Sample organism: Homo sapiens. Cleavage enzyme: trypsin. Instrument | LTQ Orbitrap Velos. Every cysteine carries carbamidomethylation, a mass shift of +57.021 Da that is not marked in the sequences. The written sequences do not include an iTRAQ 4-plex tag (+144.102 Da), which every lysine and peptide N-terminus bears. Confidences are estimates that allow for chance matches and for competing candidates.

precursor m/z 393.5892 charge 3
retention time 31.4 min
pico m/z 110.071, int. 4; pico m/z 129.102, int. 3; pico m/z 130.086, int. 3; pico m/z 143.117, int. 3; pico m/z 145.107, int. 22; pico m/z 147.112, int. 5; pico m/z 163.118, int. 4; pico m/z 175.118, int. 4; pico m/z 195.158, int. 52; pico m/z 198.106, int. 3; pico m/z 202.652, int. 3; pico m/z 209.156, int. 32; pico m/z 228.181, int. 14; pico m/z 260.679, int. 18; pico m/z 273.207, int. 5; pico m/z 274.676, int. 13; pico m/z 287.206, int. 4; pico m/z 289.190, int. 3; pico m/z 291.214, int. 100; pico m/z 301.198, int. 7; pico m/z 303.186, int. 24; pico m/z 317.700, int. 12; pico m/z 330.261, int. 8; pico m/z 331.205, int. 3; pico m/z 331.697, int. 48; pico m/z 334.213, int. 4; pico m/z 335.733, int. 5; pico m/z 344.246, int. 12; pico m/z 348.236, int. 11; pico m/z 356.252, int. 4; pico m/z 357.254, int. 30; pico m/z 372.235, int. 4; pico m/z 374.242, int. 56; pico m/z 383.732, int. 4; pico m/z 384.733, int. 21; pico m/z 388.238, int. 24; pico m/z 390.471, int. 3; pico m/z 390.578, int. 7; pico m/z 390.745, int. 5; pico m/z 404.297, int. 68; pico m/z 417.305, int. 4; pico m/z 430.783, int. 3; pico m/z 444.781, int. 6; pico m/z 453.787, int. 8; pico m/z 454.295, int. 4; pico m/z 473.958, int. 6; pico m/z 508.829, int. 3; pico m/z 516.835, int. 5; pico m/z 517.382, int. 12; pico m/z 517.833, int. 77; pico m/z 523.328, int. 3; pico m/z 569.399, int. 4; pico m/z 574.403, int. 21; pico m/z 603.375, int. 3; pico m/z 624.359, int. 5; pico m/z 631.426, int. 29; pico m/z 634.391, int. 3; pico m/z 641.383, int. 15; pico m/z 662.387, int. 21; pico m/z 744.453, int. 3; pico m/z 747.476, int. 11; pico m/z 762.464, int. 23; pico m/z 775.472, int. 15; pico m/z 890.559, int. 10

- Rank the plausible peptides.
  1. KMGGLLK | very strong, 99%

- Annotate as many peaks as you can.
  y1 = 291.214, y2 = 404.297, y2^2 = 202.652, y3 = 517.382, y4 = 574.403, y5 = 631.426, y6 = 762.464, b1 = 417.305, b1^2 = 209.156, b2^2 = 274.676, b3^2 = 303.186, b4 = 662.387, b4^2 = 331.697, b5 = 775.472, b5^2 = 388.238, b6^2 = 444.781, y1-18 = 273.207, a4 = 634.391, a5 = 747.476, whole tag = 145.107

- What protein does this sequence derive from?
  NADH-ubiquinone oxidoreductase chain 5 (MT-ND5, P03915), residues 358 to 364.